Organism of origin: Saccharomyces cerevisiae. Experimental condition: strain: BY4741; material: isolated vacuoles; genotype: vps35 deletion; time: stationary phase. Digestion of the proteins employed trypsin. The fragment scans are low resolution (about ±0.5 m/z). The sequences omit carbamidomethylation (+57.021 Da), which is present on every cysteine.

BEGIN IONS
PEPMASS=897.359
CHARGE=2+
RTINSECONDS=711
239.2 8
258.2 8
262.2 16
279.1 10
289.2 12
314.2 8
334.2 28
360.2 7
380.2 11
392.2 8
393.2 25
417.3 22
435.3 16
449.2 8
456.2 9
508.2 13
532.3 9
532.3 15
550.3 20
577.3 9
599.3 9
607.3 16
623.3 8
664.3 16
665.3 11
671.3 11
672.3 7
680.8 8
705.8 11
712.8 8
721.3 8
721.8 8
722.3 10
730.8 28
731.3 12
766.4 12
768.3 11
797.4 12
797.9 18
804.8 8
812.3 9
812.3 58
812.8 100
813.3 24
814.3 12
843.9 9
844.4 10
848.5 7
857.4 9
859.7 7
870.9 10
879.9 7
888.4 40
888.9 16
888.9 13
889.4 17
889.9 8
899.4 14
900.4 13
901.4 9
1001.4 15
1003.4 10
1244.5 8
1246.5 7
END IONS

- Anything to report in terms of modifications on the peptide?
  Nope.

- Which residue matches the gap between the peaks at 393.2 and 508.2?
  For a gap of 115.0, the match is aspartate (D), with residue mass 115.0.

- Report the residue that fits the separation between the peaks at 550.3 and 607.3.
  Spacing 57.0 -> glycine (G), residue mass 57.0.

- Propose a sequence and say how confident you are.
  GIYTDGGETDNYDMDK
How sure: 0.99

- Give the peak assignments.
  262.2 = y2+ | 334.2 = b3+ | 393.2 = y3+ | 417.3 = b4-H2O+ | 435.3 = b4+ | 508.2 = y4+ | 532.3 = b5-H2O+ | 550.3 = b5+ | 607.3 = b6+ | 664.3 = b7+ | 671.3 = y5+ | 721.8 = y13-H2O++ | 730.8 = y13++ | 768.3 = y6-NH3+ | 812.3 = y14++ | 888.4 = precursor-H2O++ | 900.4 = y7+ | 901.4 = y7+ M+1 | 1001.4 = y8+ | 1244.5 = y11+

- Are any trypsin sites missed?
  Zero missed sites.

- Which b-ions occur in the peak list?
  b3, b4, b5, b6 and b7.

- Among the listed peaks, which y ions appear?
  y2, y3, y4, y5, y7, y8, y11, y13 and y14.